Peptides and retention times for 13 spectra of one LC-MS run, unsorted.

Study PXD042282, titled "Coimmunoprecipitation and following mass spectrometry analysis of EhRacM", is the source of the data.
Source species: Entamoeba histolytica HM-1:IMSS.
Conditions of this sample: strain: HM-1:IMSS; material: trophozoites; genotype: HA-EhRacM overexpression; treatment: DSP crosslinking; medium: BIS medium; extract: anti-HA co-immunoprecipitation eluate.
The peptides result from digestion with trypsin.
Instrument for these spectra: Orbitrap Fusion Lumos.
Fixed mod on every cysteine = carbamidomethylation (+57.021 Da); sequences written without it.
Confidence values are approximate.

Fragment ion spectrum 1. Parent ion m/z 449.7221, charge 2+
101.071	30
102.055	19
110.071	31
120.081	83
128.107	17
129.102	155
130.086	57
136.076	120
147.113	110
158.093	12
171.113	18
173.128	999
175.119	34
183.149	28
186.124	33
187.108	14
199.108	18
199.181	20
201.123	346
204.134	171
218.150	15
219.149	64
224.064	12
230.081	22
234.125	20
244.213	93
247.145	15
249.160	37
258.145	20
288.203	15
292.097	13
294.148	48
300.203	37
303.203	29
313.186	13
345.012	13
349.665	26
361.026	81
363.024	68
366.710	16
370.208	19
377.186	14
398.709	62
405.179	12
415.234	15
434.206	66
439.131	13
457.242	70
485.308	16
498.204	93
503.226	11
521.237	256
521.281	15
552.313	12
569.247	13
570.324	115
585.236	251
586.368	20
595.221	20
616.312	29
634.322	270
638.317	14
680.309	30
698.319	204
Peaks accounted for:
129.102 → y1-H2O+
130.086 → y1-NH3+
147.113 → y1+
173.128 → a2+
201.123 → b2+
258.145 → internal LSG
292.097 → internal SGM(+15.99)
294.148 → y2+
349.665 → y6++
377.186 → y3-CH4SO+
405.179 → internal LSGM(+15.99)
434.206 → y4-CH4SO+
439.131 → internal SGM(+15.99)M(+15.99)
498.204 → y4+
521.237 → y5-CH4SO+
585.236 → y5+
634.322 → y6-CH4SO+
680.309 → y6-H2O+
698.319 → y6+
Best hit: SLLSGM(+15.99)M(+15.99)K
Match probability: 99%
Eluted at 32.2 min

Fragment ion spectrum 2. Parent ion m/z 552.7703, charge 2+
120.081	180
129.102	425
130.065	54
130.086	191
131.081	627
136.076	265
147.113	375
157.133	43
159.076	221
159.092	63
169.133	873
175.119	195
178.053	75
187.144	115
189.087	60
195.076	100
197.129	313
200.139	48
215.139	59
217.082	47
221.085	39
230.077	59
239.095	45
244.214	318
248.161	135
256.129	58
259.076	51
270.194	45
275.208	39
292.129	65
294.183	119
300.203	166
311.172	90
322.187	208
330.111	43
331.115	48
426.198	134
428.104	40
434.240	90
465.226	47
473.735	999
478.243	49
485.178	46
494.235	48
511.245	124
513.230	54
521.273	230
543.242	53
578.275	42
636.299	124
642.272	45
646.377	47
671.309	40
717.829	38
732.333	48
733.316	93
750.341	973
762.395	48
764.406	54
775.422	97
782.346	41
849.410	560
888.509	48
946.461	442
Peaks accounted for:
129.102 → y1-H2O+
130.086 → y1-NH3+
131.081 → a2+
147.113 → y1+
159.076 → b2+
159.092 → imm W
169.133 → internal PV-CO
197.129 → internal PV
230.077 → internal ND
248.161 → y2+
256.129 → b3+
311.172 → internal PVN
426.198 → internal PVND
434.240 → y3+
465.226 → y8-NH3++
473.735 → y8++
513.230 → internal PVNDS
521.273 → y4+
636.299 → y5+
732.333 → y6-H2O+
733.316 → y6-NH3+
750.341 → y6+
849.410 → y7+
946.461 → y8+
Best hit: SAPVNDSWTK
Match probability: 99%
Eluted at 37.7 min

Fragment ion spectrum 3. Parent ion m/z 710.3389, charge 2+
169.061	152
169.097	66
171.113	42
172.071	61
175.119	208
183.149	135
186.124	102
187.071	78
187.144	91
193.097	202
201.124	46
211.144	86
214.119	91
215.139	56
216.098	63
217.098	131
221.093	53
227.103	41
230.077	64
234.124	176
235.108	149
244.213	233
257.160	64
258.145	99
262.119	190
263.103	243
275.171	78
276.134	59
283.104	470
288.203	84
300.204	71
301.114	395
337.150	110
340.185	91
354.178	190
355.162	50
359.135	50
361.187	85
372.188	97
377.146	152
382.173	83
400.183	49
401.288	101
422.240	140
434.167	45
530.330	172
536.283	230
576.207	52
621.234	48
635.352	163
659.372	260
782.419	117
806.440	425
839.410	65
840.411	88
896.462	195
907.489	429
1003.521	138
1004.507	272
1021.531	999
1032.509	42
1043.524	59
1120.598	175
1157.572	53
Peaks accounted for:
235.108 → a2+
257.160 → y2-H2O+
258.145 → y2-NH3+
263.103 → b2+
275.171 → y2+
359.135 → b3-H2O+
377.146 → b3+
422.240 → y3+
536.283 → y4+
621.234 → b5-NH3+
635.352 → y5+
782.419 → y6+
896.462 → y7+
1043.524 → y8+
1157.572 → y9+
Best hit: FDNFNFVNFQK
Match probability: 99%
Eluted at 72.0 min

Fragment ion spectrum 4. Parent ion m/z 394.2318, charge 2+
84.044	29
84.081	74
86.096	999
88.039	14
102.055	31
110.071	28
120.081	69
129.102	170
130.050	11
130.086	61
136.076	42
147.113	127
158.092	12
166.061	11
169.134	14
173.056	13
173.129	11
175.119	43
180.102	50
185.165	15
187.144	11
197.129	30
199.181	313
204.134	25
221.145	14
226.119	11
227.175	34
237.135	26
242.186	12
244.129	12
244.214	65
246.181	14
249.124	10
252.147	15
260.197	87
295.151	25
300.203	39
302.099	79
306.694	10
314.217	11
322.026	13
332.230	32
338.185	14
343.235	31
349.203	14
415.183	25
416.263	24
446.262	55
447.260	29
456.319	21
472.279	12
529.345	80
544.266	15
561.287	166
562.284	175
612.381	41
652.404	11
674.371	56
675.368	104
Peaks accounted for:
84.044 → imm E-H2O
84.081 → imm K-NH3
86.096 → imm L/I
88.039 → imm D
102.055 → imm E
129.102 → y1-H2O+
130.086 → y1-NH3+
147.113 → y1+
173.056 → internal DG
199.181 → a2+
227.175 → b2+
242.186 → y2-H2O+
260.197 → y2+
302.099 → internal DGE
415.183 → internal IDGE
446.262 → y4+
544.266 → y5-NH3+
561.287 → y5+
674.371 → y6+
Best hit: LIDGELK
Match probability: 95%
Eluted at 39.0 min

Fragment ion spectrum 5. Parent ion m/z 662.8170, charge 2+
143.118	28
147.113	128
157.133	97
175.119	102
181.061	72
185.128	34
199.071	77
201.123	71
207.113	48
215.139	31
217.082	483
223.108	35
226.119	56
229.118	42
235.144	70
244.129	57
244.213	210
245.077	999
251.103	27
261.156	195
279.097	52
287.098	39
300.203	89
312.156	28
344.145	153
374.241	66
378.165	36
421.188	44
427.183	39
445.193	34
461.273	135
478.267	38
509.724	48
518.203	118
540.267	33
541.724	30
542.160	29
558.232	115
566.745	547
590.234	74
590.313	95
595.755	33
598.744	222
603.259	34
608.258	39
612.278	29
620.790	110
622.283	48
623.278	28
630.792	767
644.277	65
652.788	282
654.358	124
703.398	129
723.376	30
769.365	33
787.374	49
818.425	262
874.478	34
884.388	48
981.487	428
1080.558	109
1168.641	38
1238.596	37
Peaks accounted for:
147.113 → y1+
201.123 → internal SL
217.082 → a2+
229.118 → internal EV
244.129 → y2-NH3+
245.077 → b2+
251.103 → internal YD-CO
261.156 → y2+
279.097 → internal YD
344.145 → b3+
374.241 → y3+
378.165 → internal VYD
445.193 → internal DIES
461.273 → y4+
590.313 → y5+
703.398 → y6+
818.425 → y7+
981.487 → y8+
1080.558 → y9+
Best hit: DEVYDIESLNK
Match probability: 99%
Eluted at 58.9 min

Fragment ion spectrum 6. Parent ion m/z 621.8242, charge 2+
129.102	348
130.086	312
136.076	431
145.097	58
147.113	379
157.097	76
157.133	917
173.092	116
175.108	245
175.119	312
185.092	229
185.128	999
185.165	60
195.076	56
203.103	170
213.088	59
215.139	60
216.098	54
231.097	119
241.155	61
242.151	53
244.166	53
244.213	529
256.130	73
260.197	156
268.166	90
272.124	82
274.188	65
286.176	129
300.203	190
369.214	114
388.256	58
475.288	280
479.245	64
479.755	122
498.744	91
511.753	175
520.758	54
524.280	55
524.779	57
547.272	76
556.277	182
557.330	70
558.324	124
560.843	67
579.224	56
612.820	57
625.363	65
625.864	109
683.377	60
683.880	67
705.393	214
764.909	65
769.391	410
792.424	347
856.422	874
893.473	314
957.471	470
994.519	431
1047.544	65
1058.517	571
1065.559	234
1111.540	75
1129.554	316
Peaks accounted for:
129.102 → y1-H2O+
130.086 → y1-NH3+
145.097 → internal AT-CO
147.113 → y1+
157.133 → a2+
173.092 → internal AT
175.108 → internal TT-CO
185.092 → internal TT-H2O
185.128 → b2+
203.103 → internal TT
216.098 → internal SQ
242.151 → internal QI
260.197 → y2+
268.166 → b3-H2O+
286.176 → b3+
369.214 → b4-H2O+
388.256 → y3+
475.288 → y4+
520.758 → y9-H2O++
556.277 → y10-H2O++
558.324 → y5-CH4SO+
612.820 → parent-H2O++
705.393 → y6-CH4SO+
769.391 → y6+
792.424 → y7-CH4SO+
856.422 → y7+
893.473 → y8-CH4SO+
957.471 → y8+
994.519 → y9-CH4SO+
1058.517 → y9+
1065.559 → y10-CH4SO+
1111.540 → y10-H2O+
1129.554 → y10+
Best hit: IATTSFM(+15.99)SQIK
Match probability: 99%
Eluted at 46.7 min

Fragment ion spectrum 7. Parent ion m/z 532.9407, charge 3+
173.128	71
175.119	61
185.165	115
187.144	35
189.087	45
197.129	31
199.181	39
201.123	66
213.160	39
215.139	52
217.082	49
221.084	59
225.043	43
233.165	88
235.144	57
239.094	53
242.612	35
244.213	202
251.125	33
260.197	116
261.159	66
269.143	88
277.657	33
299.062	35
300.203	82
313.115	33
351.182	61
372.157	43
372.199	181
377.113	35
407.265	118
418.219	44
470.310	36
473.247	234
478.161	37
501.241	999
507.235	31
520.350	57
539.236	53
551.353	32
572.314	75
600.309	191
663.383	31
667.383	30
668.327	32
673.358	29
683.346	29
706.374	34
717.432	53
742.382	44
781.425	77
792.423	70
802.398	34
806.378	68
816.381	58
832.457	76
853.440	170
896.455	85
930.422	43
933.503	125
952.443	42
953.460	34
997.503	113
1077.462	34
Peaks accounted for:
173.128 → internal VT-CO
189.087 → internal TD-CO
201.123 → internal VT
217.082 → internal TD
233.165 → internal LF-CO
242.612 → b4-NH3++
251.125 → b4++
260.197 → y2+
261.159 → internal LF
351.182 → b6++
372.199 → b3+
377.113 → internal DNM(+15.99)
407.265 → y3+
473.247 → a4+
478.161 → internal TDNM(+15.99)
501.241 → b4+
520.350 → y4+
539.236 → b9++
572.314 → a5+
600.309 → b5+
667.383 → y5+
683.346 → b6-H2O+
717.432 → y6-CH4SO+
781.425 → y6+
816.381 → b7+
832.457 → y7-CH4SO+
896.455 → y7+
930.422 → b8+
933.503 → y8-CH4SO+
997.503 → y8+
1077.462 → b9+
Best hit: RTNEVTDNM(+15.99)LFIK
Match probability: 99%
Eluted at 50.2 min

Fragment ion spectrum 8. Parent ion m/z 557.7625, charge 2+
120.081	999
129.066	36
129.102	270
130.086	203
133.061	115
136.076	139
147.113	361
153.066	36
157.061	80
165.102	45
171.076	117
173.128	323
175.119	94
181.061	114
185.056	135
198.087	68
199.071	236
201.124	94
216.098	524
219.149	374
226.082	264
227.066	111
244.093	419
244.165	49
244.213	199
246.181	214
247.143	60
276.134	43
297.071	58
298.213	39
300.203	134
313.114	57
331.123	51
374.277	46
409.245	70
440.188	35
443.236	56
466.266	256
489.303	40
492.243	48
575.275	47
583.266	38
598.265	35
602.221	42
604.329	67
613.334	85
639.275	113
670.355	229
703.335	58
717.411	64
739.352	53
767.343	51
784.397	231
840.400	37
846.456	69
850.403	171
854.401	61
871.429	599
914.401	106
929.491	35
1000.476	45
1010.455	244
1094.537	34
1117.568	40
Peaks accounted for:
120.081 → imm F
129.102 → y1-H2O+
130.086 → y1-NH3+
136.076 → imm Y
147.113 → y1+
216.098 → a2+
226.082 → b2-H2O+
227.066 → b2-NH3+
244.093 → b2+
246.181 → y2+
313.114 → b3-H2O+
331.123 → b3+
409.245 → y3+
466.266 → y4+
613.334 → y5+
670.355 → y6+
784.397 → y7+
854.401 → y8-NH3+
871.429 → y8+
1000.476 → y9+
Best hit: NESNGFGYVK
Match probability: 99%
Another precursor seems to contribute: FVDQSTM(+15.99)ELDDKVK (3+), giving b2+ 247.143, y3+ 374.277, y4+ 489.303, y5+ 604.329, y6+ 717.411, y7+ 846.456, y9+ 1094.537
Eluted at 41.4 min

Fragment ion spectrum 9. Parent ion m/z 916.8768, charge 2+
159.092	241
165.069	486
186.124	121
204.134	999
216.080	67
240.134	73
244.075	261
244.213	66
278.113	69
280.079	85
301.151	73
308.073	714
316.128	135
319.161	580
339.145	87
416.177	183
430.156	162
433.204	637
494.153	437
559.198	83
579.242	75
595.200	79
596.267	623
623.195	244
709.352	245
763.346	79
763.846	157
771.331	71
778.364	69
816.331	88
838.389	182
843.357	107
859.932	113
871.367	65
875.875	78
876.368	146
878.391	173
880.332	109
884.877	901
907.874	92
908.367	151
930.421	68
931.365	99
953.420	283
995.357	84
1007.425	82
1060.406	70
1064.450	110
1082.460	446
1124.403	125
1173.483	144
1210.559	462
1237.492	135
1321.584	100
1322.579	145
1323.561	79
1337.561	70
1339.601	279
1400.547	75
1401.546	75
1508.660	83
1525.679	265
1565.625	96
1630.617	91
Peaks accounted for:
159.092 → imm W
186.124 → y2-H2O+
204.134 → y2+
244.075 → b2-CH4SO+
278.113 → internal YN
280.079 → a2+
301.151 → y3-H2O+
308.073 → b2+
316.128 → internal WE
319.161 → y3+
416.177 → y4-NH3+
430.156 → b3-CH4SO+
433.204 → y4+
494.153 → b3+
559.198 → b4-CH4SO+
579.242 → y5-NH3+
595.200 → a4+
596.267 → y5+
623.195 → b4+
709.352 → y6+
763.346 → y12++
816.331 → b6-CH4SO+
838.389 → y7+
843.357 → y13++
880.332 → b6+
884.877 → parent-CH4SO++
907.874 → parent-H2O++
908.367 → parent-NH3++
931.365 → b7-CH4SO+
953.420 → y8+
995.357 → b7+
1060.406 → b8-CH4SO+
1064.450 → y9-H2O+
1082.460 → y9+
1124.403 → b8+
1173.483 → b9-CH4SO+
1210.559 → y10+
1237.492 → b9+
1321.584 → y11-H2O+
1322.579 → y11-NH3+
1339.601 → y11+
1400.547 → b10+
1401.546 → b10+ isotope
1508.660 → y12-NH3+
1525.679 → y12+
1565.625 → b12-CH4SO+
Best hit: M(+15.99)CWEKEDELYNDGK
Match probability: 99%
Eluted at 46.2 min

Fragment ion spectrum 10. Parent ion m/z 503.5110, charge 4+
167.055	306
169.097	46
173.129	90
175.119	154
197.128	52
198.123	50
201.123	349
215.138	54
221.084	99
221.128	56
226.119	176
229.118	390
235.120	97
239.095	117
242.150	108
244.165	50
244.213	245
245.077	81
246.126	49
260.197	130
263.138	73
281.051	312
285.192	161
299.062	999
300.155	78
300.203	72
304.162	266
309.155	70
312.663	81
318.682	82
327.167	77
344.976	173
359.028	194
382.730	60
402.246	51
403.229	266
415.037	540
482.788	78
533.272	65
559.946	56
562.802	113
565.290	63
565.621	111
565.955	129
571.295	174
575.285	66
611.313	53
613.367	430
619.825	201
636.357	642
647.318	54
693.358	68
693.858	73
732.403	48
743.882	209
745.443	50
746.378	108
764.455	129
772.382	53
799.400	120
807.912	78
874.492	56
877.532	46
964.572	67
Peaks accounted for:
175.119 → y1+
201.123 → a2+
229.118 → b2+
300.155 → b3+
309.155 → internal PQT-H2O
318.682 → y5++
327.167 → internal PQT
382.730 → y6++
402.246 → y3+
482.788 → y8++
562.802 → y9++
571.295 → y14+++
611.313 → y10-NH3++
619.825 → y10++
636.357 → y5+
693.358 → y11++
693.858 → y11++ isotope
743.882 → y12++
764.455 → y6+
799.400 → y13-NH3++
807.912 → y13++
877.532 → y7+
964.572 → y8+
Best hit: VEAPQTFNCSIKPHINR
Match probability: 99%
Eluted at 45.6 min

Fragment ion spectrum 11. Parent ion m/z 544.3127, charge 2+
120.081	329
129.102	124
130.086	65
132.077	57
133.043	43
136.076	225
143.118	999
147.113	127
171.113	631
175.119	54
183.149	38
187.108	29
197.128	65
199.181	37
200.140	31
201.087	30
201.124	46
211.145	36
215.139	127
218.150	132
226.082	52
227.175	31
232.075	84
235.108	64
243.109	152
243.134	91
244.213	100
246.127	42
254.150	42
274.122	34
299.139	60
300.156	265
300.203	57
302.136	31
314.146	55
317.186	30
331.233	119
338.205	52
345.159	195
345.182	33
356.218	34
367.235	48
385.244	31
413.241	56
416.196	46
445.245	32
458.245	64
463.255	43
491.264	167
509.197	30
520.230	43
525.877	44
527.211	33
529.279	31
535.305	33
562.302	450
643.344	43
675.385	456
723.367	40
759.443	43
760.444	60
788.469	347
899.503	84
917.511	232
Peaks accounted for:
129.102 → y1-H2O+
130.086 → y1-NH3+
133.043 → imm C(cam)
143.118 → a2+
147.113 → y1+
171.113 → b2+
199.181 → internal LL-CO
200.140 → y2-H2O+
201.124 → y2-NH3+
215.139 → internal LE-CO
218.150 → y2+
227.175 → internal LL
232.075 → internal AC
243.134 → internal LE
246.127 → internal CI-CO
274.122 → internal CI
300.156 → b3+
331.233 → y3+
338.205 → internal LEL-H2O
345.159 → internal LAC
356.218 → internal LEL
385.244 → a4+
413.241 → b4+
416.196 → internal ACIA
458.245 → internal LLAC
491.264 → y4+
535.305 → parent-H2O++
562.302 → y5+
675.385 → y6+
788.469 → y7+
899.503 → y8-H2O+
917.511 → y8+
Best hit: GLELLACIAK
Match probability: 99%
Eluted at 72.1 min

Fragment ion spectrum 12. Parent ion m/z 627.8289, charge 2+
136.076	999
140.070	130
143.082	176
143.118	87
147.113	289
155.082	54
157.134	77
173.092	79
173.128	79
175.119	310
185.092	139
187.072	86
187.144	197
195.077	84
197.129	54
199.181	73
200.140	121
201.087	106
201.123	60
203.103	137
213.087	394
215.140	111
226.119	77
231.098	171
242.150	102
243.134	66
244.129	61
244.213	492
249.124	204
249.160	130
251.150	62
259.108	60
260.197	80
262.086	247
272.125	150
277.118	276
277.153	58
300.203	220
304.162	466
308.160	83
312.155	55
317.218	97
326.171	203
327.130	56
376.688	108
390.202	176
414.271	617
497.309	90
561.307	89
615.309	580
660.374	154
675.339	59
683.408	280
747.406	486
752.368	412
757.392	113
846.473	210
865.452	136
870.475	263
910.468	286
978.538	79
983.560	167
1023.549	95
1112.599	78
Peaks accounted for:
175.119 → y1+
249.124 → a2+
259.108 → b2-H2O+
277.118 → b2+
304.162 → y2+
308.160 → y5++
312.155 → internal PVD
376.688 → y6++
390.202 → b3+
615.309 → y5+
752.368 → y6+
865.452 → y7+
978.538 → y8+
Best hit: EFLIHPVDER
Match probability: 99%
Eluted at 53.4 min

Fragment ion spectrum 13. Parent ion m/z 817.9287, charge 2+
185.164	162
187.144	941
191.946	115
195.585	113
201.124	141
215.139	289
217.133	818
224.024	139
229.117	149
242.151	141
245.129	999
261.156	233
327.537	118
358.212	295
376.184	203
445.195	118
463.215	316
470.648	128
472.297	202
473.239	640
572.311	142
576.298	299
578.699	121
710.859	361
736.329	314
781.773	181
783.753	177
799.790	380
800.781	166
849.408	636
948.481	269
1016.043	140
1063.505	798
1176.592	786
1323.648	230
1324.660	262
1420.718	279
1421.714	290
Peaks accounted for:
187.144 → a2+
201.124 → internal IS
215.139 → b2+
217.133 → internal PF-CO
229.117 → internal LD
245.129 → internal PF
261.156 → y2+
358.212 → internal LPF
376.184 → y3+
463.215 → y4+
473.239 → internal PFLD
572.311 → internal PFLDV
576.298 → y5+
710.859 → y12++
736.329 → y6+
849.408 → y7+
948.481 → y8+
1063.505 → y9+
1176.592 → y10+
1323.648 → y11+
1324.660 → y11+ isotope
1420.718 → y12+
1421.714 → y12+ isotope
Best hit: TLPFLDVLCISDNK
Match probability: 99%
Eluted at 87.3 min